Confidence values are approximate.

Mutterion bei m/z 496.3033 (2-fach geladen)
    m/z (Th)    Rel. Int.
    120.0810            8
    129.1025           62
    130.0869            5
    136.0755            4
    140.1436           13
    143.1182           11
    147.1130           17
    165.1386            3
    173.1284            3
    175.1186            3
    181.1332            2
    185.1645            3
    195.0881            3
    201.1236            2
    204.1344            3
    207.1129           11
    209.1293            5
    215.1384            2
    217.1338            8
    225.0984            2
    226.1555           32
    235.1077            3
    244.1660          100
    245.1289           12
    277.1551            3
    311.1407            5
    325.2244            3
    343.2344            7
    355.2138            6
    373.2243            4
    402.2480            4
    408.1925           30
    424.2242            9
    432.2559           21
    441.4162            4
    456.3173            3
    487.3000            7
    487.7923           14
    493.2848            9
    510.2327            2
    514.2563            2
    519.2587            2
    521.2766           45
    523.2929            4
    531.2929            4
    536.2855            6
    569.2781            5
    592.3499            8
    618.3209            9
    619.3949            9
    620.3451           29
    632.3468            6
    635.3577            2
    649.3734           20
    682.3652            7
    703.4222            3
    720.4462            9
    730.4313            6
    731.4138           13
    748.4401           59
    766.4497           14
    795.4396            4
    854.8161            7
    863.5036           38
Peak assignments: 147.11: y1 +K | 244.17: y2 +P | 343.23: y3 +V | 456.32: y4 +L | 766.45: y6 +FY | 863.50: y7 +P | 432.26: y7^2 | 226.16: b2 +KP | 373.22: b3 +F | 536.29: b4 +Y | 649.37: b5 +L | 748.44: b6 +V | 129.10: y1-H2O | 130.09: y1-NH3 | 325.22: y3-H2O | 209.13: b2-NH3 | 355.21: b3-H2O | 519.26: b4-NH3 | 632.35: b5-NH3 | 730.43: b6-H2O | 731.41: b6-NH3 | 720.45: a6 | 487.30: precursor-H2O^2 | 487.79: precursor-NH3^2 | 217.13: int PF-CO | 245.13: int PF | 277.16: int YL | 311.14: int FY | 408.19: int PFY | 424.22: int FYL | 521.28: int PFYL | 523.29: int FYLV | 620.35: int PFYLV | 120.08: imm F | 136.08: imm Y
Sequence: KPFYLVPK
Reliability: 0.99
Close rivals: none close
Molecular formula: C51H78N10O10
Theoretical neutral mass: 990.5902 Da
Cleavages seen: 7 of 7
Source protein: Cyclic GMP-AMP synthase (CGAS, Q8N884)
Location: 355-362
Species: Homo sapiens
Observed mass: 990.592 Da
Termini: one end was not made by the enzyme
Residues whose order the peaks leave open: none

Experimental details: The sample originates from Homo sapiens. Sample details: strain: HEK293A; material: cell lysate immunoprecipitate; extract: S-protein agarose pull-down, SDS-PAGE gel slices, trypsin digest. Digestion: trypsin. The fragmentation method was HCD, and the measurements were made on LTQ Orbitrap Elite.